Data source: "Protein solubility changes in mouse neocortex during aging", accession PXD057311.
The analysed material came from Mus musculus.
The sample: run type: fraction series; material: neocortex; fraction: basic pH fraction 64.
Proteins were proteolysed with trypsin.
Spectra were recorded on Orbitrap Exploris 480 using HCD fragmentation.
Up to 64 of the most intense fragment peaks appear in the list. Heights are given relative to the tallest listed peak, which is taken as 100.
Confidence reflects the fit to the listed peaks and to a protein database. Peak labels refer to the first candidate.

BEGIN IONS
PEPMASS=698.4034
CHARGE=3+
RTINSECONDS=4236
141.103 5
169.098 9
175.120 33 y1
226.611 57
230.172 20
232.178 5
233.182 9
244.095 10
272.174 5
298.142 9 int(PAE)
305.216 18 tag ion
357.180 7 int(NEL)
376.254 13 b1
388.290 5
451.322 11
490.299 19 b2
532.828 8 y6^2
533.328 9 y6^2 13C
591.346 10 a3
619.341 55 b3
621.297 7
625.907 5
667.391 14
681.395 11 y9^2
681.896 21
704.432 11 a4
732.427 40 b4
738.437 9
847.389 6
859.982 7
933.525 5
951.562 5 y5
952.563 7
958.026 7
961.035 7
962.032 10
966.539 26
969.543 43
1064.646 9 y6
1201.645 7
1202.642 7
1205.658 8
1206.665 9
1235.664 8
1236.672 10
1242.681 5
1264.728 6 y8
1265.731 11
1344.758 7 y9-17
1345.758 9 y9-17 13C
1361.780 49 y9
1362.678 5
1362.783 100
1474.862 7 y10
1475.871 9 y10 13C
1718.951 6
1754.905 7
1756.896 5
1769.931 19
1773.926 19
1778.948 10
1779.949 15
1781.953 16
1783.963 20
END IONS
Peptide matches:
1) [TMTpro]-ANELPAELTK[TMTpro]NER - 0.99
Mods: a TMTpro tag on the N-terminus and a TMTpro tag on K10 | Molecular formula: C78[13C]14H155N21[15N]4O29 | Calculated mass: 2092.1774 Da | Intensity explained: 37% | Backbone bonds with an ion: 8 of 12 | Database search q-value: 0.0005 | Measured neutral mass: 2092.188 Da